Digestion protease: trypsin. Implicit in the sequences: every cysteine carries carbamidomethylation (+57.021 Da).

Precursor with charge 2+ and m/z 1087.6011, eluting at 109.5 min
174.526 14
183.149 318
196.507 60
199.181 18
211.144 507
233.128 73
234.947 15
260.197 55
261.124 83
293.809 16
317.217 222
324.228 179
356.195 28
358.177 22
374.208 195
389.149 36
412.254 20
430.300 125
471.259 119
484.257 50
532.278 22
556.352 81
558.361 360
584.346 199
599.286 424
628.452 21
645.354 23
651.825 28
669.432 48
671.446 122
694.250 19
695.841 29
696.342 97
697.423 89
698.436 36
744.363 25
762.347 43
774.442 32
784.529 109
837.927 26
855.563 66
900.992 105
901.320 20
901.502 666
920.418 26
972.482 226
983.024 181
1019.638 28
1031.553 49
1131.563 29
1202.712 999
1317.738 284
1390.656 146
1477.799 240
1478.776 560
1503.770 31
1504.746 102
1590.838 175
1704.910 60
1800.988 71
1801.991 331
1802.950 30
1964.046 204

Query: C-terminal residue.
It is lysine (K).

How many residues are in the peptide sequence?
20 amino acid residues.

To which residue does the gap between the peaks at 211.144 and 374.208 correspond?
The step is 163.064; tyrosine (Y) has residue mass 163.063 and matches it.

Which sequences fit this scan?
LPYPLLCDPSYALIGAIGLK
Reliability: 0.99

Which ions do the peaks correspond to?
* 183.149 = a2
* 211.144 = b2
* 233.128 = int(PY-CO)
* 260.197 = y2
* 261.124 = int(PY)
* 317.217 = y3
* 324.228 = int(PLL)
* 356.195 = b3-H2O
* 358.177 = int(PYP)
* 374.208 = b3
* 389.149 = int(LCD)
* 430.300 = y4
* 471.259 = b4
* 484.257 = int(PLLC)
* 532.278 = int(PSYAL)
* 556.352 = a5
* 558.361 = y6
* 584.346 = b5
* 599.286 = int(PLLCD)
* 669.432 = a6
* 671.446 = y7
* 697.423 = b6
* 784.529 = y8
* 855.563 = y9
* 900.992 = y17++
* 972.482 = b8
* 1202.712 = y12
* 1317.738 = y13
* 1390.656 = b12
* 1503.770 = b13
* 1590.838 = y15
* 1800.988 = y17
* 1964.046 = y18

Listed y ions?
y2, y3, y4, y6, y7, y8, y9, y12, y13, y15, y17 and y18.